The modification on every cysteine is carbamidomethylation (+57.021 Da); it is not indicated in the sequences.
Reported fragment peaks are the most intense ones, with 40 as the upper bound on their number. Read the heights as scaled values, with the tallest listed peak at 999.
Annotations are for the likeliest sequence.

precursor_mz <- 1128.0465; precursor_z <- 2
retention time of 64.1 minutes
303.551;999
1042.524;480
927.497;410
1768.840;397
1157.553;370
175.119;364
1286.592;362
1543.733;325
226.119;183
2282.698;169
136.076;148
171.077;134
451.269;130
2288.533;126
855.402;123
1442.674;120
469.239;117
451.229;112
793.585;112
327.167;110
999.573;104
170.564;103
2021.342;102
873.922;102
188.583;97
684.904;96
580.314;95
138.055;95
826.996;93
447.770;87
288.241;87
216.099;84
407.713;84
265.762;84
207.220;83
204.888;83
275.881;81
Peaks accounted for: [(175.119, "y1 +R"), (451.269, "y3 +YL"), (580.314, "y4 +E"), (927.497, "y7 +ALY"), (1042.524, "y8 +D"), (1157.553, "y9 +N[+0.9840]"), (1286.592, "y10 +E"), (1442.674, "y12 +GV"), (1543.733, "y13 +T"), (1768.840, "y15 +PQ"), (216.099, "b3 +GGT"), (469.239, "b6-H2O"), (226.119, "PQ internal"), (327.167, "TPQ internal"), (136.076, "imm(Y)")]
First choice: GGTLGTPQTGVEN[+0.9840]DALYEYLR - 0.99
PTMs: deamidation on N13
Elemental formula: C98H151N25O36
Theoretical neutral mass: 2254.0754 Da
Precursor error: +1.4 ppm
Backbone bonds with an ion: 11 of 20
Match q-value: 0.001
Source protein: C-type lectin domain family 3 member B (CLEC3B, A0A3Q2GT53)
Protein positions: 102-122

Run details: organism=Equus caballus. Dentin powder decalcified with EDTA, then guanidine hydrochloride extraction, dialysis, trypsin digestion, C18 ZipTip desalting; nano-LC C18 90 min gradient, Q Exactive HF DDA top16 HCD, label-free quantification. Sample details: material: dentin. The protease here was trypsin. Source instrument: Q Exactive HF.